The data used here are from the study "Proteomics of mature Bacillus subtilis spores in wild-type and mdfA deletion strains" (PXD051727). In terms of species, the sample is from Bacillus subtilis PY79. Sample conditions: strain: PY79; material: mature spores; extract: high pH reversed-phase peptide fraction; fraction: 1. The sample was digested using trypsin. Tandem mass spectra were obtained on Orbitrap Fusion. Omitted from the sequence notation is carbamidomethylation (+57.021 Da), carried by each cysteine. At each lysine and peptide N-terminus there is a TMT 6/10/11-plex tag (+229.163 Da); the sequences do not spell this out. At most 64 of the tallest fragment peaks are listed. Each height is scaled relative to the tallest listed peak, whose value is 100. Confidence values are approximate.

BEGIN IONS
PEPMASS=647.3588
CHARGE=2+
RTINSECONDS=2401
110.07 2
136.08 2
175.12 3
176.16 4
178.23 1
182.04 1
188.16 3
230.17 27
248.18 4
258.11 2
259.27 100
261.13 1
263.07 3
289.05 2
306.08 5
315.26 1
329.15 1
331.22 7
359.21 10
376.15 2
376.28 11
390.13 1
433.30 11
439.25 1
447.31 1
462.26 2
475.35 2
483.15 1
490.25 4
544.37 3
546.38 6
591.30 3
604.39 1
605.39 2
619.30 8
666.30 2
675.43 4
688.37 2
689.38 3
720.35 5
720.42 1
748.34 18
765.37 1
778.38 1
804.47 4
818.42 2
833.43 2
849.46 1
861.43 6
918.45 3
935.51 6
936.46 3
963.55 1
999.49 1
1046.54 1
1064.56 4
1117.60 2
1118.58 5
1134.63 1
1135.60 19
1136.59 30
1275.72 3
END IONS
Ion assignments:
| m/z | ion |
|---|---|
| 230.17 | tag ion |
| 748.34 | b4 |
| 376.28 | y1 |
| 433.30 | y2 |
| 359.21 | b1 |
| 619.30 | b3 |
| 331.22 | a1 |
| 861.43 | b5 |
| 935.51 | y6 |
| 546.38 | y3 |
| 720.35 | a4 |
| 490.25 | b2 |
| 675.43 | y4 |
| 804.47 | y5 |
| 918.45 | b6 |
| 591.30 | a3 |
| 833.43 | a5 |
| 462.26 | a2 |
| 390.13 | internal MEE |
What it could be:
* EMEEIGK - 99%
Mods: only the fixed ones
Chemical formula: C50[13C]8H98N10[15N]2O18S
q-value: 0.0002
Species: Bacillus subtilis
Observed mass: 1292.703 Da
Order taken from the database: none